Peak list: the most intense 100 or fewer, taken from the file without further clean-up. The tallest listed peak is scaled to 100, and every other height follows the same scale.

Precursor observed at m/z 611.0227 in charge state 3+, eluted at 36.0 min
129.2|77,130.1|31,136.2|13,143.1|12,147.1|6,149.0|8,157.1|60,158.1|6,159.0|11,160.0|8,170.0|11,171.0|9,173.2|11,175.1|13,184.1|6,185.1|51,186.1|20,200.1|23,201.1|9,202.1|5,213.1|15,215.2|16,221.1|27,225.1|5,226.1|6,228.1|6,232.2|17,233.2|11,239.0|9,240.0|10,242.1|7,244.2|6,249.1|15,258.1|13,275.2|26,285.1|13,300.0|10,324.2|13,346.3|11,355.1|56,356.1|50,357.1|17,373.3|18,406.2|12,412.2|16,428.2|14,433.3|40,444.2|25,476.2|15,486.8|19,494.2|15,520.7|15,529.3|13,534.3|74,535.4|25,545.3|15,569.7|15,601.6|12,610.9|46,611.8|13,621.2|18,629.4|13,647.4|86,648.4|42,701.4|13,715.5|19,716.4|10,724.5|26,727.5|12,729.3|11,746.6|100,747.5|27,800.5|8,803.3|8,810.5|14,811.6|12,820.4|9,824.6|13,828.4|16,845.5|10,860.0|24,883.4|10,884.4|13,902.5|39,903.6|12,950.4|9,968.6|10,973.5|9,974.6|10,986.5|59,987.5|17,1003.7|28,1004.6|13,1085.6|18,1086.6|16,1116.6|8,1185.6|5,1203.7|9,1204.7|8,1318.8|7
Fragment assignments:
129.2: y1-H2O
147.1: y1
157.1: a2
185.1: b2
228.1: a3
275.2: y2
346.3: y3
433.3: y4
534.3: y5
535.4: y5 isotope
629.4: y6-H2O
647.4: y6
648.4: y6 isotope
746.6: y7
747.5: y7 isotope
800.5: a8
810.5: b8-H2O
828.4: b8
845.5: y8
860.0: y17++
902.5: y9
903.6: y9 isotope
986.5: b10
987.5: b10 isotope
1003.7: y10
1004.6: y10 isotope
1085.6: b11
1116.6: y11
1185.6: y12-H2O
1203.7: y12
1204.7: y12 isotope
1318.8: y13
Best hit: LAAEKDSITGVVITSAKK - 99%
PTMs: none | Calculated mass: 1830.0462 Da | Precursor mass error: +0.0 ppm | Protein's organism: Mycolicibacterium smegmatis | Neutral mass: 1830.046 Da

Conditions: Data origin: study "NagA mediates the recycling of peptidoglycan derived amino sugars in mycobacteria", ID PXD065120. This sample is of Mycolicibacterium smegmatis origin. Recorded for this sample: material: whole cells; medium: Middlebrook 7H9; time: mid-exponential phase (OD600 0.8); genotype: nagA deletion mutant. Proteolytic enzyme: trypsin. Measured on Orbitrap Fusion. Fragments were measured at unit resolution, so match them within 0.5 m/z.